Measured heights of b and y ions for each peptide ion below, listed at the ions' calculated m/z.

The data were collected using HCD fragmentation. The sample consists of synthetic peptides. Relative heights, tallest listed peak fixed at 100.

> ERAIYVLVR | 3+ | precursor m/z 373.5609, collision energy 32
175.119 43 y1
194.139 2 y3++
274.187 33 y2
286.151 12 b2
357.188 25 b3
387.271 100 y3
470.272 62 b4
486.340 46 y4
633.336 54 b5
649.403 10 y5
732.404 7 b6

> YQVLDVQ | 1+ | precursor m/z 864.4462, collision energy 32
147.076 14 y1
246.145 13 y2
292.129 100 b2
361.172 2 y3
391.198 44 b3
474.256 3 y4
504.282 2 b4
619.309 9 b5

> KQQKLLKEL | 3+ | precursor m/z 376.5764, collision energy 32
132.102 72 y1
257.161 44 b2
261.145 11 y2
370.245 22 b6++
385.219 44 b3
389.239 100 y3
434.292 6 b7++
498.814 6 b8++
502.324 50 y4
513.314 28 b4
615.408 11 y5
626.398 11 b5
739.482 11 b6
743.503 6 y6

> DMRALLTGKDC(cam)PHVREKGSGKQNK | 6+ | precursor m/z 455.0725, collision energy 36
131.081 9 y2++
147.113 49 y1
195.111 4 y3++
202.092 7 b3++
237.610 7 b4++
240.133 7 y7+++
247.075 3 b2
261.156 15 y2
287.669 2 y5++
294.152 4 b5++
331.185 6 y6++
350.694 2 b6++
359.696 3 y7++
389.214 7 y3
401.218 3 b7++
403.176 38 b3
410.902 4 y11+++
456.588 11 y12+++
474.213 70 b4
488.265 4 y9++
488.939 21 y13+++
532.266 5 b14+++
542.283 23 y14+++
551.290 6 b10++
566.315 6 y10++
574.331 7 y5
580.625 32 y15+++
587.297 100 b5
615.849 10 y11++
623.323 9 y16+++
627.314 7 b16+++
631.305 4 b11++
642.331 26 y17+++
670.012 4 b17+++
676.013 11 y18+++
684.379 9 y12++
700.381 19 b6
718.384 6 y7
732.905 22 y13++
797.895 4 b14++
812.920 6 y14++
870.434 9 y15++

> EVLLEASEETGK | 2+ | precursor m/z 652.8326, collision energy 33
147.113 5 y1
204.134 12 y2
229.118 80 b2
305.182 36 y3
342.202 36 b3
434.225 21 y4
455.286 4 b4
482.235 1 y9++
563.267 13 y5
650.299 39 y6
721.336 76 y7
850.379 100 y8
963.463 57 y9
1076.547 35 y10

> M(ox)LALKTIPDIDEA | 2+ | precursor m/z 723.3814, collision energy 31
219.098 10 y2
261.127 2 b2
332.164 55 b3
334.124 17 y3
445.248 31 b4
447.209 5 y4
500.281 15 b9++
556.823 5 b10++
573.343 11 b5
614.336 13 b11++
659.288 70 y6
674.391 24 b6
678.858 3 b12++
787.475 100 b7
999.554 52 b9
1001.515 10 y9
1112.638 19 b10
1114.599 7 y10
1227.665 34 b11